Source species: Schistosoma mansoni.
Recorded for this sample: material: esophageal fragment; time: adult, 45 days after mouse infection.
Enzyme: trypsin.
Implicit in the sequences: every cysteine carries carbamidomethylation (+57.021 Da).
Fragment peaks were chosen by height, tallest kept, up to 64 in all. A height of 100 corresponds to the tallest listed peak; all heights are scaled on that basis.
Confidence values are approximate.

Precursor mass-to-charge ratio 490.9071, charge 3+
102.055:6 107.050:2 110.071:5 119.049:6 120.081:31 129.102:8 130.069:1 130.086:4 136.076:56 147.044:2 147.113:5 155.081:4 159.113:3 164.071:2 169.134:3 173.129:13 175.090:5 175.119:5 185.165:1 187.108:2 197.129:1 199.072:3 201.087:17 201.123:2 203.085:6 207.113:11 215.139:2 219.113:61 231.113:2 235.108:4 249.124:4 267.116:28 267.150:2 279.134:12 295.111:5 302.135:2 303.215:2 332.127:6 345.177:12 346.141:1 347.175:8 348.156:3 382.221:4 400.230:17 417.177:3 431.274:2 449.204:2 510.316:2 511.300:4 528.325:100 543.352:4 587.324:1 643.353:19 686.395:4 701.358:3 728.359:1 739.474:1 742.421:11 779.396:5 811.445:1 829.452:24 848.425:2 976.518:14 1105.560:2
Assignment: YMAEFSVDPQRK
Assignment confidence: high, 99%
PTMs: none | Molecular formula: C65H99N17O20S | Error: +1.5 ppm | Intensity explained: 66% | Bond coverage: 10 of 11 | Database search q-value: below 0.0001 | Protein match: 14-3-3 epsilon (Q9U491) | Residues: 131-142 | Taxon: Schistosoma mansoni
Matched peaks:
y1 +K 147.113
y2 +R 303.215
y3 +Q 431.274
y4 +P 528.325
y5 +D 643.353
y6 +V 742.421
y7 +S 829.452
y8 +F 976.518
y9 +E 1105.560
b2 +YM 295.111
y1-H2O 129.102
y1-NH3 130.086
y4-H2O 510.316
y4-NH3 511.300
y7-H2O 811.445
a2 267.116
internal SV-CO 159.113
internal MA-CO 175.090
internal SV 187.108
internal AE 201.087
internal MA 203.085
internal FS-CO 207.113
internal FS 235.108
internal SVD 302.135
internal MAE 332.127
internal AEF 348.156
internal PQR 382.221
internal FSVD 449.204
E immonium 102.055
F immonium 120.081
Y immonium 136.076